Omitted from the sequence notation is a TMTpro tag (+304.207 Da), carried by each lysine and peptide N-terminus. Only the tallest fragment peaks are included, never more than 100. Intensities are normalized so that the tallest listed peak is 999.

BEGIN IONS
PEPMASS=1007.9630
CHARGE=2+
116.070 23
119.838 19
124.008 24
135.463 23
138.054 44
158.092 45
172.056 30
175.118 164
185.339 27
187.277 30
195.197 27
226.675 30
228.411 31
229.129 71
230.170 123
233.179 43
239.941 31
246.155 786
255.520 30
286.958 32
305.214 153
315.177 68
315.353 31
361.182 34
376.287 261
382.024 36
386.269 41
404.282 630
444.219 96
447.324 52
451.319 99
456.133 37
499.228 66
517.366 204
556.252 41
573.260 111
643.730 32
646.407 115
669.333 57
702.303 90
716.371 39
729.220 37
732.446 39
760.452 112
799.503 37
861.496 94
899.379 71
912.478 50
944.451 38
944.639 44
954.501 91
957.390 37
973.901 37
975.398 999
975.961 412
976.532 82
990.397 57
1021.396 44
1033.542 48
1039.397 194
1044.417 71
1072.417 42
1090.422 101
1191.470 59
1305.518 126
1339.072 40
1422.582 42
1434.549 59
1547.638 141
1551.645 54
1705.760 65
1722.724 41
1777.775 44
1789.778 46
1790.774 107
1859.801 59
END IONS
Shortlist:
#1 VIENTDGSEEEM(+15.99)DAR [0.99]
Molecular formula: C74[13C]7H132N20[15N]2O35S
Calculated mass: 2013.9122 Da
Mass error: -0.4 ppm
Matched intensity: 70%
Bonds covered: 10 of 14
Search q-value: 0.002
Species: Mus musculus
Residues the ladder does not order: S8-M12
Fragment ions:
y1	175.118
y2	246.155
y3	361.182
y9	1039.397
b1	404.282
b2	517.366
b3	646.407
b4	760.452
b5	861.496
b6	976.532
b7	1033.542
y1-NH3	158.092
y2-NH3	229.129
y4-CH4SO	444.219
y5-CH4SO	573.260
y6-CH4SO	702.303
y9-CH4SO	975.398
y9-H2O	1021.396
y10-CH4SO	1090.422
y11-CH4SO	1191.470
y12-CH4SO	1305.518
y13-CH4SO	1434.549
y14-CH4SO	1547.638
b13-CH4SO	1705.760
a1	376.287
p-CH4SO²⁺	975.961
whole tag	305.214

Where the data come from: Sample organism: Mus musculus. Sample details: strain: C57BL/6J; genotype: wild type; mixed in run: ages 6, 15, 24 and 30 months. The proteins underwent trypsin digestion. Note that the instrument was Orbitrap Fusion Lumos.